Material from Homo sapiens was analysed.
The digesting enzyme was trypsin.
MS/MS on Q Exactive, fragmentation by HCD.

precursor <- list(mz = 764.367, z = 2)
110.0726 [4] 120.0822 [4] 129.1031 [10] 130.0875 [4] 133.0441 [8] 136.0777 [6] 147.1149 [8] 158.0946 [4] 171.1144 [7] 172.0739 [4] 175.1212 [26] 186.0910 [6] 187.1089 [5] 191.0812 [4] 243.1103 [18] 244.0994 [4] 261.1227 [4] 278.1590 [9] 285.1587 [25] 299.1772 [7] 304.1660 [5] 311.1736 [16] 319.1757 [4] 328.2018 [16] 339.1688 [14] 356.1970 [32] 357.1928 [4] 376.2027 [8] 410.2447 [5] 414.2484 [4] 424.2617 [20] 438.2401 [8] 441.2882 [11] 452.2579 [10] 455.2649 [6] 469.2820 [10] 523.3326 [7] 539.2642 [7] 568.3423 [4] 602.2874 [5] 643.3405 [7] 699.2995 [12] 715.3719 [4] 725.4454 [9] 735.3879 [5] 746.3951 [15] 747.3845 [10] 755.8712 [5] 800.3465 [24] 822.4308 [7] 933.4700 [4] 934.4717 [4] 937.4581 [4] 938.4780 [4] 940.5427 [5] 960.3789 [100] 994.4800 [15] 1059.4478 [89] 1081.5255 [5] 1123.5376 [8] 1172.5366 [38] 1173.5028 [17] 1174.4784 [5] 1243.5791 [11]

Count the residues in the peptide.
14 residues.

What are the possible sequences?
- LGNALVC[Carbamidomethyl]TC[Carbamidomethyl]YGGSR, 0.99

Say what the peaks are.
[(175.12, "y1"), (319.18, "y3"), (376.20, "y4"), (539.26, "y5"), (699.30, "y6"), (800.35, "y7"), (960.38, "y8"), (1059.45, "y9"), (1172.54, "y10"), (1243.58, "y11"), (171.11, "b2"), (285.16, "b3"), (356.20, "b4"), (469.28, "b5"), (158.09, "y1-NH3"), (339.17, "b4-NH3"), (452.26, "b5-NH3"), (328.20, "a4"), (441.29, "a5"), (172.07, "int. GN"), (186.09, "int. NA"), (243.11, "int. GNA"), (299.18, "int. NAL"), (133.04, "imm. C(cam)"), (136.08, "imm. Y")]

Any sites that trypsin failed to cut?
There are none.